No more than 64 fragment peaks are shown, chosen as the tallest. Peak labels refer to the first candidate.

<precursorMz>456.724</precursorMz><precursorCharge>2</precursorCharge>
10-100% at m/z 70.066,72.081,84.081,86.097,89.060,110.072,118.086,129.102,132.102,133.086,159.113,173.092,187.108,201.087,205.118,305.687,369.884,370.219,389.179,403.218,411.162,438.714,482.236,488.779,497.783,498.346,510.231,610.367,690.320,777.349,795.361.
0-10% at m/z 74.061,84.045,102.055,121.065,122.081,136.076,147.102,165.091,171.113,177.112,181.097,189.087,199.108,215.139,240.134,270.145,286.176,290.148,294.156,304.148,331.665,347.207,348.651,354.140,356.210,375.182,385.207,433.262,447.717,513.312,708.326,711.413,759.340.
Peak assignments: y1 +V at 118.086 | y2 +S at 205.118 | y4 +PT at 403.218 | b3 +SEH at 354.140 | b4 +G at 411.162 | b5 +V at 510.231 | b6++ +P at 304.148 | b7 +T at 708.326 | b8 +S at 795.361 | y2-H2O at 187.108 | y4-H2O at 385.207 | b7-H2O at 690.320 | b8-H2O at 777.349 | b8-H2O++ at 389.179 | a2 at 189.087 | a5 at 482.236 | parent-H2O++ at 447.717 | int(PT-CO) at 171.113 | int(PT-H2O) at 181.097 | int(PT) at 199.108 | int(HGV) at 294.156 | imm(P) at 70.066 | imm(V) at 72.081 | imm(T) at 74.061 | imm(E-H2O) at 84.045 | imm(E) at 102.055 | imm(H) at 110.072
Peptide: SEHGVPTSV
P(correct): 99%
Not ruled out: nothing close
Share of listed intensity explained: 59%; Protein's organism: Homo sapiens; Stretches of unproven order: S1-H3

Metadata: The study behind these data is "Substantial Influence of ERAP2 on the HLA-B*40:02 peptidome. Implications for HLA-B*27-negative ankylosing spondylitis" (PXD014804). Organism of origin: Homo sapiens. Sample conditions: strain: HMy2.C1R transfected with HLA-B*40:02; material: B lymphoblastoid cells; extract: HLA class I-bound peptides (W6/32 immunoaffinity, acid elution). A protease was not used on the sample before the peptides were measured. Instrument and fragmentation method: Q Exactive, HCD.